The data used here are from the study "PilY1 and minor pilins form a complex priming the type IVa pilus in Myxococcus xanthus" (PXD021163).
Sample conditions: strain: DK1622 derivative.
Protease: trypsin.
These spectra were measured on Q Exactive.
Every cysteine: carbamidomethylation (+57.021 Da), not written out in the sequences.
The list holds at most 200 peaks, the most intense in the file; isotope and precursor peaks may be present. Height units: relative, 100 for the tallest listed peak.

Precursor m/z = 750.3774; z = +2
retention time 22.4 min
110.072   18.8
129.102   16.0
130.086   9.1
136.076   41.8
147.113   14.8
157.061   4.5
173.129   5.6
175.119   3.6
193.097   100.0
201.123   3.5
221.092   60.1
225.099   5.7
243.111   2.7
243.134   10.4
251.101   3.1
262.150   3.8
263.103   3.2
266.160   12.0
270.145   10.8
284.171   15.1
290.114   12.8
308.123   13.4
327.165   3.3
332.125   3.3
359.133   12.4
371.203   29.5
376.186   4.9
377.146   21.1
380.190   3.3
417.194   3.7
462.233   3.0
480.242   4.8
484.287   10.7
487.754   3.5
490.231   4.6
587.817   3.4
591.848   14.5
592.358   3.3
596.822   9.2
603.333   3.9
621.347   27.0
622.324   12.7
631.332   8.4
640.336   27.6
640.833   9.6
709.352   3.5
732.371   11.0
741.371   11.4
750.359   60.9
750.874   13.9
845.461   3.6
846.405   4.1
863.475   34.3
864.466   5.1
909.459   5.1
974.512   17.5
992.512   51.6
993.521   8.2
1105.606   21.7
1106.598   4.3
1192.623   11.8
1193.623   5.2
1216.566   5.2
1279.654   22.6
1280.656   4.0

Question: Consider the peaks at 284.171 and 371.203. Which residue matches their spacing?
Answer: The step is 87.032; serine (S) has residue mass 87.032 and matches it.

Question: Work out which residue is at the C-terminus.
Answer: Lysine, K.

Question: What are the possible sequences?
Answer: GYSSLELEHLSHK, almost certain

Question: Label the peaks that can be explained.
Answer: 147.113 [y1] | 284.171 [y2] | 371.203 [y3] | 484.287 [y4] | 621.347 [y5] | 863.475 [y7] | 992.512 [y8] | 1105.606 [y9] | 1192.623 [y10] | 596.822 [y10(2+)] | 1279.654 [y11] | 640.336 [y11(2+)] | 221.092 [b2] | 308.123 [b3] | 1216.566 [b11] | 129.102 [y1-H2O] | 130.086 [y1-NH3] | 266.160 [y2-H2O] | 603.333 [y5-H2O] | 732.371 [y6-H2O] | 845.461 [y7-H2O] | 974.512 [y8-H2O] | 487.754 [y8-H2O(2+)] | 587.817 [y10-H2O(2+)] | 631.332 [y11-H2O(2+)] | 290.114 [b3-H2O] | 377.146 [b4-H2O] | 490.231 [b5-H2O] | 193.097 [a2] | 741.371 [precursor-H2O(2+)] | 173.129 [int. SL-CO] | 201.123 [int. SL] | 225.099 [int. SH] | 243.134 [int. LE] | 251.101 [int. YS] | 380.190 [int. LEH] | 417.194 [int. SSLE] | 110.072 [imm. H] | 136.076 [imm. Y] | 640.833 [y11(2+)+i] | 993.521 [y8+i] | 1193.623 [y10+i] | 1280.656 [y11+i]

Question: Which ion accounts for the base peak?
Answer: m/z 193.097 is identified as a2, representing the first 2 residues (GY), charge 1+, minus CO.